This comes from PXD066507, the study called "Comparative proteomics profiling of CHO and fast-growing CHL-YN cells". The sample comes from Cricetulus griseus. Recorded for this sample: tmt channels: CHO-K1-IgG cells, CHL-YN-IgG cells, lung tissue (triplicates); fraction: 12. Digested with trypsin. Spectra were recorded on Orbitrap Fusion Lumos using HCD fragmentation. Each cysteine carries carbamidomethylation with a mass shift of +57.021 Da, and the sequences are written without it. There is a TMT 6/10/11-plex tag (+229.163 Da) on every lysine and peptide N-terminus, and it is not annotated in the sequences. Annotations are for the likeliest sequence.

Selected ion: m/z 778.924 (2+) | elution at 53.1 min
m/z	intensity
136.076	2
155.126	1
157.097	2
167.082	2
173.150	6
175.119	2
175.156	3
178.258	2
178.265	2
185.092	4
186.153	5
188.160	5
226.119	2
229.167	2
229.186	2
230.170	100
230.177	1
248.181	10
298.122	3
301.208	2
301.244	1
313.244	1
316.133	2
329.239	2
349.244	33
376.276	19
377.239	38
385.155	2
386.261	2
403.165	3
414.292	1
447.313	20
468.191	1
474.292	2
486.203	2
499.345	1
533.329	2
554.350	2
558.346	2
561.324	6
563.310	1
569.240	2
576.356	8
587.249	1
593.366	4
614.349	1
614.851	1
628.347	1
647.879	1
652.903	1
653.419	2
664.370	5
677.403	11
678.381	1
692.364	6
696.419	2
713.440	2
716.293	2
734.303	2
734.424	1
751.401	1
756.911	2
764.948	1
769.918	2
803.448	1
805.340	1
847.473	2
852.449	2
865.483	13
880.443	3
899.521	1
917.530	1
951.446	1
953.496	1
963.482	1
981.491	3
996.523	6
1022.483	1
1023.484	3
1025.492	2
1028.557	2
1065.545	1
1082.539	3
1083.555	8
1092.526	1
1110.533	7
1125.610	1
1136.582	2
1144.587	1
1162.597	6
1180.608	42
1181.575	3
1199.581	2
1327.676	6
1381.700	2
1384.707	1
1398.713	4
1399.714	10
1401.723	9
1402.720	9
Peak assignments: y1 +K = 376.28; y2 +A = 447.31; y3 +E = 576.36; y4 +T = 677.40; y6 +ST = 865.48; y7 +M = 996.52; y8 +S = 1083.56; y9 +P = 1180.61; b1 +F = 377.24; b2 +P = 474.29; b3 +S = 561.32; b4 +M = 692.36; b6 +ST = 880.44; b7 +T = 981.49; b8 +E = 1110.53; b9 +A = 1181.58; y3-H2O = 558.35; y6-H2O = 847.47; y8-H2O = 1065.55; y9-H2O = 1162.60; b7-H2O = 963.48; b8-H2O = 1092.53; a1 = 349.24; a3 = 533.33; a4 = 664.37; a6 = 852.45; a7 = 953.50; a8 = 1082.54; precursor-H2O++ = 769.92; int. PS-CO = 157.10; int. PS-H2O = 167.08; int. PS = 185.09; int. PSM-H2O = 298.12; int. PSM = 316.13; int. PSMS = 403.17; intact tag = 230.17
Assignment: FPSMSTTEAK
Posterior probability: 99%
Also possible: -
Formula: C63[13C]8H115N13[15N]2O21S; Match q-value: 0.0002; Precursor neutral mass: 1555.833 Da; Order not fixed by the main ion series: S5-T6